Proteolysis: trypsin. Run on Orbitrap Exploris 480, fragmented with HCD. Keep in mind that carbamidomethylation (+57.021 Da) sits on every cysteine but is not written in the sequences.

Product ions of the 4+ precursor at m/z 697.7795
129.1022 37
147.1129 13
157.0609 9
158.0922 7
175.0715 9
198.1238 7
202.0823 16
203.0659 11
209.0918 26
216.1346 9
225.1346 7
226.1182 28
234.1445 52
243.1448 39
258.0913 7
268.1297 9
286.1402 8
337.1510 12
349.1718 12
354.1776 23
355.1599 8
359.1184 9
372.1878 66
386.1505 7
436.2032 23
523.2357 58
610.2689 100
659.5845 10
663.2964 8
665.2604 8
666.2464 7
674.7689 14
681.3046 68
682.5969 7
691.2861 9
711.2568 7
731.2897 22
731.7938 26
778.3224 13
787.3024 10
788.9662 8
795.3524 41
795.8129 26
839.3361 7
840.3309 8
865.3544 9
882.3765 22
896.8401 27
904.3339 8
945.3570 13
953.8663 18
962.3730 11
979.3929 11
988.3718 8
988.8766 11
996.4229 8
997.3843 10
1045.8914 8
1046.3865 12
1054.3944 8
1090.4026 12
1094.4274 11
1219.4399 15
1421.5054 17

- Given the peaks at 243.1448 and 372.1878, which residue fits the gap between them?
  The peaks are 129.0430 apart, matching glutamate (E) with residue mass 129.0426.

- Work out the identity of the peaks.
  y1 147.1129
y2 234.1445
y3 349.1718
y4 436.2032
y5 523.2357
y6 610.2689
y7 681.3046
y8 795.3524
y9 882.3765
y10 996.4229
b2 243.1448
b3 372.1878
b12^2+ 731.2897
b13^2+ 795.8129
b14^2+ 839.3361
b15^2+ 896.8401
b16^2+ 953.8663
b17^2+ 997.3843
b17^3+ 665.2604
b18^2+ 1054.3944
y1-H2O 129.1022
y2-H2O 216.1346
y7-H2O 663.2964
y8-NH3 778.3224
y9-NH3 865.3544
y10-NH3 979.3929
y11-NH3 1094.4274
b2-H2O 225.1346
b2-NH3 226.1182
b3-H2O 354.1776
b3-NH3 355.1599
b13-NH3^2+ 787.3024
b16-NH3^2+ 945.3570
b17-H2O^2+ 988.3718
b17-NH3^2+ 988.8766
b18-NH3^2+ 1045.8914
int SS-H2O 157.0609
int SS 175.0715
int NS 202.0823
int SD 203.0659
int PC 258.0913
int PCQ 386.1505
b12^2+ iso1 731.7938
b18-NH3^2+ iso1 1046.3865

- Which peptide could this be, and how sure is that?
  NKEPCQGCRGCNESDNSNASSSDSK
Match probability: 99%

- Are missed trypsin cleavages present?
  The sequence shows 2: after K2 and R9.

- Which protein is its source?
  E3 SUMO-protein ligase RanBP2-like (LOC113492734, A0A7E5VD10), residues 2157 to 2181.

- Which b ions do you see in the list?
  b2, b3, b12, b13, b14, b15, b16, b17 and b18.

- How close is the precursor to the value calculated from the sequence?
  +0.4 ppm, based on a calculated m/z of 697.7792.